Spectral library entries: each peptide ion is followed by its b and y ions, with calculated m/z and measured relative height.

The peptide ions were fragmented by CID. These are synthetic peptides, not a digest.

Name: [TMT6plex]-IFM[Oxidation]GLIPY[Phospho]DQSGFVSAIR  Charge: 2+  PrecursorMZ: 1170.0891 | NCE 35
343.254=3 = b1;359.240=1 = y3;446.272=4 = y4;490.323=7 = b2;545.341=4 = y5
637.358=5 = b3;692.409=3 = y6;694.380=5 = b4;749.430=7 = y7;766.861=1 = y13^2
807.464=28 = b5;836.462=6 = y8;851.914=1 = y15^2;920.548=80 = b6;925.431=2 = y16^2
964.521=46 = y9;998.966=2 = y17^2;1079.548=6 = y10;1260.630=2 = b8;1322.578=6 = y11
1375.657=21 = b9;1419.630=100 = y12;1503.716=2 = b10;1532.714=18 = y13;1645.799=3 = y14
1647.769=1 = b12;1702.820=9 = y15;1794.838=2 = b13;1849.855=2 = y16;1893.906=3 = b14
1996.924=4 = y17

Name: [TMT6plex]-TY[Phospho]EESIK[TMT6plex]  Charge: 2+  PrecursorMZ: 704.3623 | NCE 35
331.218=13 = b1;353.221=1 = y4^2;376.276=100 = y1;417.742=6 = y5^2;489.360=32 = y2
539.257=2 = y6^2;574.248=11 = b2;576.392=67 = y3;705.434=1 = y4;832.333=52 = b4
834.477=16 = y5;919.365=11 = b5;1032.449=21 = b6;1077.507=15 = y6

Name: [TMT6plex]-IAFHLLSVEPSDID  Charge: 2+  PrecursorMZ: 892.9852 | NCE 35
546.241=29 = y5;561.360=4 = b3;620.369=25 = b9^2;668.895=4 = b10^2;675.283=4 = y6
698.419=8 = b4;769.924=58 = b12^2;811.503=12 = b5;826.466=46 = b13^2;861.384=100 = y8
924.587=21 = b6;1011.619=4 = b7;1110.687=8 = b8;1239.730=46 = b9

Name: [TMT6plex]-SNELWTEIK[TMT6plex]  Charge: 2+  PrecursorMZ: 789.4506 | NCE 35
317.202=12 = b1;360.229=2 = y4^2;376.276=99 = y1;431.245=14 = b2;489.360=67 = y2
560.288=100 = b3;574.332=4 = y7^2;618.402=43 = y3;673.372=69 = b4;719.450=76 = y4
859.451=39 = b5;905.529=71 = y5;960.499=31 = b6;1018.613=43 = y6;1089.541=67 = b7
1147.656=24 = y7;1202.625=53 = b8;1261.699=19 = y8

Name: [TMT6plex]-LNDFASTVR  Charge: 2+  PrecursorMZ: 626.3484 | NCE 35
274.187=2 = y2;343.254=8 = b1;375.235=1 = y3;457.297=4 = b2;462.267=2 = y4
533.304=3 = y5;572.324=100 = b3;680.373=90 = y6;719.393=11 = b4;790.430=14 = b5
795.400=4 = y7;877.462=7 = b6;909.442=17 = y8;978.509=8 = b7;1077.578=7 = b8

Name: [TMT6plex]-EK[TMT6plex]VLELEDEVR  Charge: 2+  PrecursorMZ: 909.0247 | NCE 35
274.187=28 = y2;359.213=6 = b1;403.230=43 = y3;518.257=32 = y4;529.337=19 = b5^2
585.879=13 = b6^2;647.299=9 = y5;650.400=11 = b7^2;707.913=79 = b8^2;716.471=28 = b2
729.922=55 = y10^2;760.384=60 = y6;772.435=43 = b9^2;815.539=23 = b3;821.969=32 = b10^2
889.426=13 = y7;928.623=28 = b4;1002.510=26 = y8;1057.666=60 = b5;1101.579=19 = y9
1170.750=17 = b6;1299.792=34 = b7;1414.819=100 = b8;1458.837=13 = y10;1543.862=47 = b9
1642.930=26 = b10

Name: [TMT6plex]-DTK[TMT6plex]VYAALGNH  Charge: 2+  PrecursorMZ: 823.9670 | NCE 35
270.120=1 = y2;327.141=5 = y3;345.197=8 = b1;440.225=4 = y4;511.262=5 = y5
533.321=3 = b5^2;568.839=7 = b6^2;582.299=6 = y6;604.358=23 = b7^2;651.872=5 = y10^2
660.900=15 = b8^2;689.411=23 = b9^2;745.363=20 = y7;746.432=100 = b10^2;803.503=7 = b3
844.431=4 = y8;902.571=6 = b4;1065.635=11 = b5;1136.672=9 = b6;1207.709=12 = b7
1302.737=6 = y10;1320.793=9 = b8;1377.814=5 = b9;1491.857=13 = b10

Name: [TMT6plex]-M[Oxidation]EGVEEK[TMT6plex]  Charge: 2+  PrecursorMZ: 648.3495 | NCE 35
376.276=50 = y1;505.318=50 = y2;506.248=50 = b2;790.451=100 = y5;791.381=50 = b5
920.423=50 = b6

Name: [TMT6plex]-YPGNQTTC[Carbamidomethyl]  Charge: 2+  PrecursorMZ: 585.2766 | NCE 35
179.048=9 = y1;280.096=17 = y2;381.144=8 = y3;393.234=100 = b1;490.286=1 = b2
509.202=3 = y4;547.308=1 = b3;623.245=1 = y5;661.351=3 = b4;777.320=99 = y7
789.409=13 = b5;890.457=23 = b6;991.505=47 = b7

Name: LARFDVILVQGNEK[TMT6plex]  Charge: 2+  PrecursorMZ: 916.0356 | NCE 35
376.276=20 = y1;505.318=9 = y2;508.801=1 = y7^2;606.859=3 = b11^2;619.361=11 = y3
672.390=3 = y10^2;676.383=60 = y4;702.393=1 = b6;745.924=3 = y11^2;804.441=53 = y5
815.477=4 = b7;823.975=3 = y12^2;859.494=4 = y13^2;903.510=41 = y6;1016.594=76 = y7
1129.678=52 = y8;1228.746=100 = y9;1326.753=4 = b12;1343.773=23 = y10;1455.795=3 = b13
1490.842=33 = y11

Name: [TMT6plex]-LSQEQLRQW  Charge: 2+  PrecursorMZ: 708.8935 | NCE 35
333.156=2 = y2;343.254=23 = b1;430.286=13 = b2;489.257=10 = y3;542.819=100 = b7^2
558.345=20 = b3;602.341=8 = y4;606.849=30 = b8^2;687.387=55 = b4;730.399=32 = y5
815.446=48 = b5;859.442=12 = y6;928.530=32 = b6;987.501=15 = y7;1074.533=62 = y8
1084.631=7 = b7

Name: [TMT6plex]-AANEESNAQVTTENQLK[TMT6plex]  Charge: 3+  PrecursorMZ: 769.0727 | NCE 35
372.244=6 = b2;376.276=100 = y1;481.279=6 = y6^2;486.287=10 = b3;489.360=59 = y2
531.803=12 = y7^2;581.337=10 = y8^2;615.330=8 = b4;617.418=22 = y3;645.367=12 = y9^2
680.885=6 = y10^2;731.461=65 = y4;737.907=51 = y11^2;744.373=24 = b5;781.423=2 = y12^2
831.405=6 = b6;845.944=2 = y13^2;860.504=22 = y5;910.465=22 = y14^2;945.448=10 = b7
961.552=22 = y6;967.487=8 = y15^2;1016.485=16 = b8;1062.599=39 = y7;1144.543=22 = b9
1161.668=14 = y8;1243.612=31 = b10;1289.726=4 = y9;1344.659=8 = b11;1445.707=2 = b12

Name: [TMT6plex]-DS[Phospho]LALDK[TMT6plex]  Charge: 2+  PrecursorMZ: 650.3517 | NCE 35
338.216=1 = y4^2;345.197=35 = b1;376.276=100 = y1;478.257=2 = y6^2;491.303=25 = y2
512.195=14 = b2;604.387=35 = y3;625.280=14 = b3;675.424=34 = y4;696.317=19 = b4
788.508=54 = y5;809.401=14 = b5;924.428=43 = b6;955.506=24 = y6

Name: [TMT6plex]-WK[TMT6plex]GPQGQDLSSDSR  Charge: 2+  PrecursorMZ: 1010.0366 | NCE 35
377.178=5 = y3;416.250=5 = b1;551.242=7 = y5;620.864=2 = b7^2;664.326=78 = y6
678.377=15 = b8^2;734.919=3 = b9^2;773.507=25 = b2;778.435=15 = b10^2;779.353=3 = y7
802.416=20 = y13^2;821.951=7 = b11^2;830.529=15 = b3;879.465=22 = b12^2;922.981=15 = b13^2
927.582=8 = b4;964.433=20 = y9;1055.640=15 = b5;1112.662=3 = b6;1189.544=13 = y11
1240.720=8 = b7;1246.566=28 = y12;1355.747=100 = b8;1468.831=10 = b9;1555.863=3 = b10
1603.824=12 = y13;1642.895=5 = b11;1757.922=82 = b12;1844.954=7 = b13